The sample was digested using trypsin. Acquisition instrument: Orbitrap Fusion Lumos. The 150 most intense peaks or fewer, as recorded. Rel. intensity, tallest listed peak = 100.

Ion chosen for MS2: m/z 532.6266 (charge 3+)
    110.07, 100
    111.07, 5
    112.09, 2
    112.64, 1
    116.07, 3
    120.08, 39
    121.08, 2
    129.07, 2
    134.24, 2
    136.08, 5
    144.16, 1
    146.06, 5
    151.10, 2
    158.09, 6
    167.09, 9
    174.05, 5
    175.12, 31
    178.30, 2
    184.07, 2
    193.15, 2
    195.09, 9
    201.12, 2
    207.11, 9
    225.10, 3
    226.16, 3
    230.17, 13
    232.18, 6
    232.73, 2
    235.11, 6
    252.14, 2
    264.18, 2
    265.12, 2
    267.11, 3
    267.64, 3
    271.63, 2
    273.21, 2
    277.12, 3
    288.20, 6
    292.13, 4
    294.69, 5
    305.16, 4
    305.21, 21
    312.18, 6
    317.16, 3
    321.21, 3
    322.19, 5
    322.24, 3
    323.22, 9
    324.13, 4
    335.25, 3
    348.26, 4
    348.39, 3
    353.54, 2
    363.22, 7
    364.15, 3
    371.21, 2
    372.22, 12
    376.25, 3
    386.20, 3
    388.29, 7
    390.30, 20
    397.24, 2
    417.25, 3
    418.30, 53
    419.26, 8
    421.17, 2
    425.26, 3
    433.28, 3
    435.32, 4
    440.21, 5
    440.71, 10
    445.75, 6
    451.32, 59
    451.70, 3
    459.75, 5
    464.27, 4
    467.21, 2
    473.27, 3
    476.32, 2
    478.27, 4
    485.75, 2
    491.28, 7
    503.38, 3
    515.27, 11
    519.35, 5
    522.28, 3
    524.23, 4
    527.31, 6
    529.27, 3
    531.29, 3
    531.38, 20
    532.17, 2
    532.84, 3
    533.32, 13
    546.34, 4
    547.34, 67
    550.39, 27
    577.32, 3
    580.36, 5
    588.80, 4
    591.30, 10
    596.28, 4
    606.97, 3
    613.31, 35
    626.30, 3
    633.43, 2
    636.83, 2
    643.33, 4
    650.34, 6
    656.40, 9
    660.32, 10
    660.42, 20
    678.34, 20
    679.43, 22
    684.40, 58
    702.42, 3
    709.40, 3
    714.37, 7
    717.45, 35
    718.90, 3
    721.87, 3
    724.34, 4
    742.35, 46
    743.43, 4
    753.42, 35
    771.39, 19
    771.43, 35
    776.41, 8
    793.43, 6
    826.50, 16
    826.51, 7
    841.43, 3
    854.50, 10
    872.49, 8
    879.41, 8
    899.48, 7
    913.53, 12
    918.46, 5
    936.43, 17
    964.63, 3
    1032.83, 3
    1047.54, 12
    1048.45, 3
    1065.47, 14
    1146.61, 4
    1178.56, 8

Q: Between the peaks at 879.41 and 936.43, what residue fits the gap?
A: The peaks are 57.02 apart, matching glycine (G) with residue mass 57.02.

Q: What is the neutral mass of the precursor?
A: 1594.858 Da, calculated as (m/z − 1.00728) × 3.

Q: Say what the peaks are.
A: 175.12 = y(1) +R, 322.19 = y(2) +F, 613.31 = y(4) +YQ, 742.35 = y(5) +E, 879.41 = y(6) +H, 440.21 = y(6)++, 936.43 = y(7) +G, 1065.47 = y(8) +E, 1178.56 = y(9) +I, 418.30 = b(1) +(tmtpro)-L, 660.42 = b(3) +IE, 717.45 = b(4) +G, 854.50 = b(5) +H, 1146.61 = b(7) +EY, 158.09 = y(1)-NH3, 305.16 = y(2)-NH3, 596.28 = y(4)-NH3, 724.34 = y(5)-H2O, 1048.45 = y(8)-NH3, 524.23 = y(8)-H2O++, 390.30 = a(1), 503.38 = a(2), 826.51 = a(5), 324.13 = EGH internal, 421.17 = EYQ internal, 110.07 = imm. H, 112.09 = imm. R-NH3, 120.08 = imm. F, 136.08 = imm. Y, 305.21 = intact tag, 111.07 = imm. H M+1, 121.08 = imm. F M+1

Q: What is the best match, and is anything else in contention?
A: (tmtpro)-LIEGHEYQFR (strong, 90%)

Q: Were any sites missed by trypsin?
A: The peptide contains none.

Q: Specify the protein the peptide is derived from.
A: Titin (Ttn, A2ASS6), residues 21241 to 21250.